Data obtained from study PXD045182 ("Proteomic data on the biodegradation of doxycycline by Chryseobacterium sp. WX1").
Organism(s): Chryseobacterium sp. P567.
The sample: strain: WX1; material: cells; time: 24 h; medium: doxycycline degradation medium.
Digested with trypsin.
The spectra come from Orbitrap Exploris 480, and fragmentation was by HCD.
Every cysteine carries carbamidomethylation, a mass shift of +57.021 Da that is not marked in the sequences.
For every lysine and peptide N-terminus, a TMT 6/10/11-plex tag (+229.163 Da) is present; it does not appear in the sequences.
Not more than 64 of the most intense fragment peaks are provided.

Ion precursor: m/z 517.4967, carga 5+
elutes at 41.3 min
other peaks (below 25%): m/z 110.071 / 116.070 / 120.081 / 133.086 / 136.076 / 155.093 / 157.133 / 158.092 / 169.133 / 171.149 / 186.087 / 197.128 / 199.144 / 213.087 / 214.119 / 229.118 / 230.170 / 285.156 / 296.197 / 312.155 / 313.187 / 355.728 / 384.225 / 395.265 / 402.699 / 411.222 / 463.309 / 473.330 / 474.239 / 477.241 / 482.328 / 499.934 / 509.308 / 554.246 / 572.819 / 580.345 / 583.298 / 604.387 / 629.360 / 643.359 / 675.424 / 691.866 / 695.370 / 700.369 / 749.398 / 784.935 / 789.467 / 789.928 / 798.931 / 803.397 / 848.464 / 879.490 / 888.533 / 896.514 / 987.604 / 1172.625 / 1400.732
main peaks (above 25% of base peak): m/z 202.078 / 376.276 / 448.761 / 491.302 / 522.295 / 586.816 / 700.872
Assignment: RLPNADFEIDPVVVNALDK
P(correct): 0.99
Elemental formula: C111[13C]8H193N27[15N]2O34 | Share of listed intensity explained: 85% | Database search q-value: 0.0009 | Neutral mass: 2582.447 Da | Peptide ends: one end was not made by the enzyme
Fragment matches: 120.081 is imm(F), 158.092 is internal NA-CO, 169.133 is internal PV-CO, 171.149 is internal VV-CO, 186.087 is internal NA, 197.128 is internal PV, 199.144 is internal VV, 213.087 is internal DP, 214.119 is internal VN, 229.118 is internal ID, 230.170 is intact tag, 285.156 is internal VNA, 296.197 is internal PVV, 312.155 is internal DPV, 313.187 is internal VVN, 355.728 is b4^2, 376.276 is y1, 384.225 is internal VVNA, 395.265 is internal PVVV, 411.222 is internal DPVV, 448.761 is b6^2, 482.328 is b2-NH3, 491.302 is y2, 509.308 is internal PVVVN, 522.295 is b7^2, 580.345 is internal PVVVNA, 586.816 is b8^2, 604.387 is y3, 643.359 is b9^2, 675.424 is y4, 691.866 is b10-H2O^2, 700.872 is b10^2, 749.398 is b11^2, 789.467 is y5, 789.928 is b12-H2O^2, 798.931 is b12^2, 848.464 is b13^2, 879.490 is b6-NH3, 888.533 is y6, 896.514 is b6, 987.604 is y7, 1172.625 is b8, 1400.732 is b10